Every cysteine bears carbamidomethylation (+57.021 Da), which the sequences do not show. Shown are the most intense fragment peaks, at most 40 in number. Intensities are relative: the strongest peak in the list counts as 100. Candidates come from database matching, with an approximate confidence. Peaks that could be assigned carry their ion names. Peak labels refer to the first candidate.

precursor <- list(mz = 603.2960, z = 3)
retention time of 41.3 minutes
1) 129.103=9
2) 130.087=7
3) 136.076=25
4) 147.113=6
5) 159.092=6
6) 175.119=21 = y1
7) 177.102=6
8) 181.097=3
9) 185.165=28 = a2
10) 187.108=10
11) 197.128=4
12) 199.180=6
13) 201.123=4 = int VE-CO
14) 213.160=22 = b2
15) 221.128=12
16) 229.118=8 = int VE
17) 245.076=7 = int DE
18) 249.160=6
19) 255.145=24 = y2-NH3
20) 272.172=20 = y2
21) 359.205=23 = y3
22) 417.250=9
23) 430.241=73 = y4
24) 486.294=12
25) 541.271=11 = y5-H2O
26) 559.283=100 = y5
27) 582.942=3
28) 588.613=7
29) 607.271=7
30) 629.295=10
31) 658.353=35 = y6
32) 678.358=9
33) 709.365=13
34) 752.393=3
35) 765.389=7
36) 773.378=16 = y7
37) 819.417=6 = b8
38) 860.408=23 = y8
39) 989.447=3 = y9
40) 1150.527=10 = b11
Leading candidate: VLLGFSSDESDVEASPR - confident
PTMs: none
Formula: C77H122N20O30
Calculated monoisotopic mass: 1806.8636 Da
Mass error: +1.4 ppm
Share of listed intensity explained: 70%
Cleavages seen: 10 of 16
Protein match: Inner nuclear membrane protein Man1 (LEMD3, Q9Y2U8)
Protein positions: 135-151
Stretches of unproven order: V1-L2, L3-D8

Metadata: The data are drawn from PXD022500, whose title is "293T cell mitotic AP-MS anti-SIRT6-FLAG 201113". The analysed material came from Homo sapiens. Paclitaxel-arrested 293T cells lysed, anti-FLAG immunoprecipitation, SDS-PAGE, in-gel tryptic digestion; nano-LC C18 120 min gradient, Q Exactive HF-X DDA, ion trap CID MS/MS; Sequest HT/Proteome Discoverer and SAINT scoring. Experimental condition: strain: HEK293T; material: cells; treatment: paclitaxel (mitotic arrest); time: mitosis; medium: DMEM with 10% fetal bovine serum; extract: anti-FLAG immunoprecipitation, in-gel digest. The digesting enzyme was trypsin. Fragmentation was carried out by HCD.